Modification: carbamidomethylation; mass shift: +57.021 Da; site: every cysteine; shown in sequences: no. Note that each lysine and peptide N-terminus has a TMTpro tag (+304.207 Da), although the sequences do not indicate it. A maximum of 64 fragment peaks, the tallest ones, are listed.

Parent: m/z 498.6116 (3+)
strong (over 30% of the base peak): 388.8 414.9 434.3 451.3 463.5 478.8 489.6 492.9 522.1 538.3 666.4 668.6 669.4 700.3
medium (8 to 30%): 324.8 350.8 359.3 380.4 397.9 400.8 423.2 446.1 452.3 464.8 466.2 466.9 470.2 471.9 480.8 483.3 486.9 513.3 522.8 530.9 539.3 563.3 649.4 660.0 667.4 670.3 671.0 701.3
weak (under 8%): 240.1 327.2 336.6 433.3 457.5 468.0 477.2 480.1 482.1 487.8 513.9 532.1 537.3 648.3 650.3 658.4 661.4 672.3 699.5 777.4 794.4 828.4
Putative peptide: EEHQQSK (very high)
PTMs: only the fixed ones
Error: -0.1 ppm
Bond coverage: 6 of 6
From protein: Kinesin-like protein KIF14 (KIF14, Q15058)
Measured neutral mass: 1492.813 Da
Order not shown by the fragments: none
Peak assignments: 414.9 -> b4++, 492.9 -> parent-H2O+++, 538.3 -> y2, 700.3 -> b3, 478.8 -> b5++, 666.4 -> y3, 434.3 -> b1, 451.3 -> y1, 522.1 -> b6++ or y6-H2O++, 530.9 -> y6++, 667.4 -> y3 isotope, 350.8 -> b3++, 539.3 -> y2 isotope, 701.3 -> b3 isotope, 563.3 -> b2, 649.4 -> y3-NH3, 466.2 -> y5++, 452.3 -> y1 isotope, 513.3 -> b6-H2O++, 397.9 -> y4++, 672.3 -> a3, 828.4 -> b4, 648.3 -> y3-H2O, 794.4 -> y4, 650.3 -> y3-NH3 isotope, 777.4 -> y4-NH3, 433.3 -> y1-H2O

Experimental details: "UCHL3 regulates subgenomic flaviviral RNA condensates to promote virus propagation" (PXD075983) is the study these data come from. Source species: Homo sapiens. The study asks which host proteins associate with Zika virus subgenomic flaviviral RNA (sfRNA) during infection. HEK293 cells expressing a BoxB-tagged sfRNA or a control RNA motif together with the BASU biotin ligase were infected with Zika virus or mock-infected, and biotinylated proteins were captured on streptavidin and quantified by isobaric-labelled LC-MS/MS. Sample conditions: strain: HEK293; material: streptavidin pulldown of cell lysate; extract: biotinylated proteins (BASU proximity labelling, streptavidin enrichment); mixed conditions: ZIKV sfRNA-BoxB or control RNA motif, Zika virus or mock infection. Enzyme: trypsin. Fragment spectra were generated by CID and measured on Q Exactive HF. Fragment tolerance: 0.5 m/z.